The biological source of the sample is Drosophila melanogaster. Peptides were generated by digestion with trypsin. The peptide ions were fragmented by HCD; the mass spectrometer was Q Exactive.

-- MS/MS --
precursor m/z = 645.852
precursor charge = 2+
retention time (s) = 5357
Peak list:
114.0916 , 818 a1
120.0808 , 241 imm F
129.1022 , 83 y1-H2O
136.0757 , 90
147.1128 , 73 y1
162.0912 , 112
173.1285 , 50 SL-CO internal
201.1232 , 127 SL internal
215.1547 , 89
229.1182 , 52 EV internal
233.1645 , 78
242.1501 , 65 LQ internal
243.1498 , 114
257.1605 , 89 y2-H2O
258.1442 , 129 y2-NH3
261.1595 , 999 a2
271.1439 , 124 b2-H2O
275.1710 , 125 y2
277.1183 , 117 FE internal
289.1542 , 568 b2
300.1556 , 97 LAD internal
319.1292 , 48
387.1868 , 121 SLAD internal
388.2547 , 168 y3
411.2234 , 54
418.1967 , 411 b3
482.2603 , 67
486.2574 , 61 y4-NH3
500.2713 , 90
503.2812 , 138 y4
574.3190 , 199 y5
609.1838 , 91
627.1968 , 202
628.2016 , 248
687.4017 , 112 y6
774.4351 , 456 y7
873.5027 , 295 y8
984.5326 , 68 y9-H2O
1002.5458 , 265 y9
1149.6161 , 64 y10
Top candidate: (ac)-VFEVSLADLQK
Assignment confidence: very likely
Calculated monoisotopic mass: 1289.6867 Da; Matched intensity: 83%; Cleavages seen: 10 of 10; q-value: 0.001; Protein: Small ribosomal subunit protein eS1 (RpS3A, P55830); Neutral mass: 1289.689 Da